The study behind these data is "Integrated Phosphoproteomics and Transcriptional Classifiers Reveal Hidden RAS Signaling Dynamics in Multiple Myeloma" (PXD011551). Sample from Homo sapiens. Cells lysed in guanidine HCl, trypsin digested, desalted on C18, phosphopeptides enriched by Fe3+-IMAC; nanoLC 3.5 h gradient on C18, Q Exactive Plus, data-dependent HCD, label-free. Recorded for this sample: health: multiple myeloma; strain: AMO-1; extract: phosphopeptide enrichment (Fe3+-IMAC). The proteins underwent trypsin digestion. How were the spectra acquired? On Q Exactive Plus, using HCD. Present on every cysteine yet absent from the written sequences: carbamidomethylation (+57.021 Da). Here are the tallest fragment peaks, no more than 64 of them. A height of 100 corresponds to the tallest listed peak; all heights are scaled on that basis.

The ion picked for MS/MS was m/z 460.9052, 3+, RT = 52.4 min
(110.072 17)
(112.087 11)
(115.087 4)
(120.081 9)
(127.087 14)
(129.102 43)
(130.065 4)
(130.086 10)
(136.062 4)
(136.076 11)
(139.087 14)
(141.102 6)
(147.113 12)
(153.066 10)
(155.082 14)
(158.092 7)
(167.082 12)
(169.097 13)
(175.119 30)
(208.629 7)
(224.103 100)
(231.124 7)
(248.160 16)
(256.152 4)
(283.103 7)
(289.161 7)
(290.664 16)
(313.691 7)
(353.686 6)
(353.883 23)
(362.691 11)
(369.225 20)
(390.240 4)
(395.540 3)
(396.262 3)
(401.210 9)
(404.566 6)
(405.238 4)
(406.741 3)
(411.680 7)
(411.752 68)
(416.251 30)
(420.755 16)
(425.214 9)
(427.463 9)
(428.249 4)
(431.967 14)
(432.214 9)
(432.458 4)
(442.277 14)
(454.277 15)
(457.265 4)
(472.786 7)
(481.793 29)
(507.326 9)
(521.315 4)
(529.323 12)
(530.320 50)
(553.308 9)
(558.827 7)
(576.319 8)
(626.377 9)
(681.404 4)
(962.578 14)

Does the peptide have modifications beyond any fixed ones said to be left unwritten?
Yes, modified as follows: phosphorylation on S1.

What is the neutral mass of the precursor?
It comes to 1379.694 Da, via (m/z − 1.00728) × 3.

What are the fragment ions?
y1 +K 147.113, y2 +T 248.160, y4 +PA 416.251, y4 2+ 208.629, y5 +H 553.308, y6 +K 681.404, y9 +PAL 962.578, y9 2+ 481.793, y10 2+ +P 530.320, y10 3+ 353.883, y11 2+ +G 558.827, y12 3+ +P 405.238, y1-H2O 129.102, y1-NH3 130.086, y9-H2O 2+ 472.786, y10-H2O 2+ 521.315, b2-H3PO4 167.082, b3-H3PO4 224.103, parent-H3PO4 3+ 428.249, int. PPALK 507.326, imm(H) 110.072

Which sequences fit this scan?
- S[Phospho]PGPPALKHPATK 0.99